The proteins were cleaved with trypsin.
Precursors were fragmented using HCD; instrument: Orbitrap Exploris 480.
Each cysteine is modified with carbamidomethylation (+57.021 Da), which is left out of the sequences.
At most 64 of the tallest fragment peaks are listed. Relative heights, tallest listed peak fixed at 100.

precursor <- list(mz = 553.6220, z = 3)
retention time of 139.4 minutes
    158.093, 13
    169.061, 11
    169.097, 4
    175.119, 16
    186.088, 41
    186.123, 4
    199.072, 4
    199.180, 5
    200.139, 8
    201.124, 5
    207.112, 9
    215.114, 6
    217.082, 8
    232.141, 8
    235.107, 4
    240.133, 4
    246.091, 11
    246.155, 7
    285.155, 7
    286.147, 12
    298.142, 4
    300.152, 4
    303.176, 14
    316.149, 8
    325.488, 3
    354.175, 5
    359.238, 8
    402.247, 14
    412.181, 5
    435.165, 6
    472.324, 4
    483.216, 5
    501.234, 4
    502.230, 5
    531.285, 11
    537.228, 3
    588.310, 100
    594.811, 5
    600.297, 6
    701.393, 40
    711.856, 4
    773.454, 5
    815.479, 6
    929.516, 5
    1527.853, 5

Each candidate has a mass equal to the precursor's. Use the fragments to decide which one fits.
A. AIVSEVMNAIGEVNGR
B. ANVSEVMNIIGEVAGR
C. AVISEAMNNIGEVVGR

Answer: B

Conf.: very high, 99%
Ions assigned: 158.093 [a2], 169.061 [b2-17], 175.119 [y1], 186.088 [b2], 199.072 [SE-18 internal], 215.114 [y2-17], 217.082 [SE internal], 232.141 [y2], 246.091 [MN internal], 285.155 [b3], 286.147 [y3-17], 298.142 [VSE-18 internal], 303.176 [y3], 316.149 [VSE internal], 354.175 [b4-18], 402.247 [y4], 483.216 [b5-18], 501.234 [b5], 531.285 [y5], 588.310 [y6], 600.297 [b6], 701.393 [y7]